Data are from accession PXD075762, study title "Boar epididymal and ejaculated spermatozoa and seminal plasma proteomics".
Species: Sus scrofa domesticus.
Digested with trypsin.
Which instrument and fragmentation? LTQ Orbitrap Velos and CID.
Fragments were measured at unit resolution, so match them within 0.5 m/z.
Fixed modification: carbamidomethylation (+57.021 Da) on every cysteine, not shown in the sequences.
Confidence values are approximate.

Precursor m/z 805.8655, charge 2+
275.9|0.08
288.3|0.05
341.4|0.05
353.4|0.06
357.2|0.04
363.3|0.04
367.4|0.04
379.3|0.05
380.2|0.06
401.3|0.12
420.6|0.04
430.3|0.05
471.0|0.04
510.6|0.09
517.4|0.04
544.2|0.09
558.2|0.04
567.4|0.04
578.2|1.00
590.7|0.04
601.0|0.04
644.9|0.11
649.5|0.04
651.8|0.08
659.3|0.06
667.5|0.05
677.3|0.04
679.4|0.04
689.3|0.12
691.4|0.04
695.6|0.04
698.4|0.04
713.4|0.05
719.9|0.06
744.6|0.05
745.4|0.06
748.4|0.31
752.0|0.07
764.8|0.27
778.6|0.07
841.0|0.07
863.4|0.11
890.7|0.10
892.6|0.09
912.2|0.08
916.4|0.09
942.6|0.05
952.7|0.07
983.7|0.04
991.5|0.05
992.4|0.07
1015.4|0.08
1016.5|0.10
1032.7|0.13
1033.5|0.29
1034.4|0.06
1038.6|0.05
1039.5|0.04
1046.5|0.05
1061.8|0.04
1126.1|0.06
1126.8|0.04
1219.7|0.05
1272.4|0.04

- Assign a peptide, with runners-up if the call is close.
  EYVEVQDGLPGAGNY - probable

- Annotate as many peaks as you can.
  578.2 is y6, 748.4 is y8 or b6, 1033.5 is b9, 863.4 is b7 or y9, 1016.5 is b9-NH3, 1015.4 is b9-H2O, 1034.4 is b9 iso1, 991.5 is y10, 1219.7 is y12, 691.4 is y7